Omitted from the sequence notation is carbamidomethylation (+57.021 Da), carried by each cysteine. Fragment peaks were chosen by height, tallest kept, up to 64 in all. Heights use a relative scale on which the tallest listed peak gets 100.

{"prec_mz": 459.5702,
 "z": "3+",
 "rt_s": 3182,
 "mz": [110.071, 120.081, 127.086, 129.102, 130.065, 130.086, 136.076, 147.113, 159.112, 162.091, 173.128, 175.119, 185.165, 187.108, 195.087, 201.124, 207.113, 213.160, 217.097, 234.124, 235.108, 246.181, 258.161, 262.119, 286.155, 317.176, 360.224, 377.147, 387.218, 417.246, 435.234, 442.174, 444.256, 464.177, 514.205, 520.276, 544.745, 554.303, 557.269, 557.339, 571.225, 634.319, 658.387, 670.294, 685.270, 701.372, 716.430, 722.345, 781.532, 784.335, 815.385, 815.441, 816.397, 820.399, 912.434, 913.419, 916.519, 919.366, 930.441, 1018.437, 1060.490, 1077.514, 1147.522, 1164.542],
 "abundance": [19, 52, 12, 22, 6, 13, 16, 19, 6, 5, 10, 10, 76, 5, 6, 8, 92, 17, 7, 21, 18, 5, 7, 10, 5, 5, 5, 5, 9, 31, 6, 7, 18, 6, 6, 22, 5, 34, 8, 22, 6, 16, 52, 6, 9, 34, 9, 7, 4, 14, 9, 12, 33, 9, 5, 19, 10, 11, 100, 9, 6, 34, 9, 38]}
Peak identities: 147.113 [y1], 246.181 [y2], 360.224 [y3], 417.246 [y4], 554.303 [y5], 701.372 [y6], 816.397 [y7], 930.441 [y8], 1077.514 [y9], 1164.542 [y10], 213.160 [b2], 129.102 [y1-H2O], 130.086 [y1-NH3], 912.434 [y8-H2O], 913.419 [y8-NH3], 1060.490 [y9-NH3], 1147.522 [y10-NH3], 185.165 [a2], 159.112 [internal VS-CO], 187.108 [internal VS], 195.087 [internal HG], 207.113 [internal SF-CO], 217.097 [internal SF-H2O], 234.124 [internal FN-CO], 235.108 [internal SF], 262.119 [internal FN], 377.147 [internal FND], 464.177 [internal SFND], 514.205 [internal NDFH], 110.071 [imm H], 120.081 [imm F]
Call: IVSFNDFHGNVK
Assignment confidence: confident, 99%
Runners-up: -
Chemical formula: C63H93N17O18
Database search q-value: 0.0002
Order taken from the database: I1-V2

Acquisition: Proteins were digested with trypsin. The spectra were recorded on Orbitrap Exploris 480.